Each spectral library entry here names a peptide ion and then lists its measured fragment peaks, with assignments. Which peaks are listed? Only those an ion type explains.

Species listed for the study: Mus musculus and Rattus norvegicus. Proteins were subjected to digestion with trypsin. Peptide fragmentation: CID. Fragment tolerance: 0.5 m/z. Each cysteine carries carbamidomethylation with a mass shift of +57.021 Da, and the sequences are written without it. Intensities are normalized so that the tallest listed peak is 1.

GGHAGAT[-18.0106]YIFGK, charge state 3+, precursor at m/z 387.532
<peaks>
811.4 0.02 b9 13C
810.4 0.05 b9
698.3 0.12 b8 13C
697.4 0.36 b8
627.4 0.02 y5
534.3 0.02 b7
524.0 0.04 y10++
479.4 0.03 b10++
465.3 0.12 y4 13C
464.3 0.47 y4
455.4 0.04 y9++
451.3 0.05 b6
405.9 0.12 b9++
351.3 1.00 y3
349.4 0.67 b8++
340.4 0.03 b8-H2O++
232.8 0.06 y4++
204.2 0.10 y2
186.2 0.03 y2-H2O
176.2 0.03 y3++
147.1 0.05 y1
136.1 0.02 imm(Y)
129.1 0.05 y1-H2O
120.1 0.03 imm(F)
</peaks>
Probability: 90%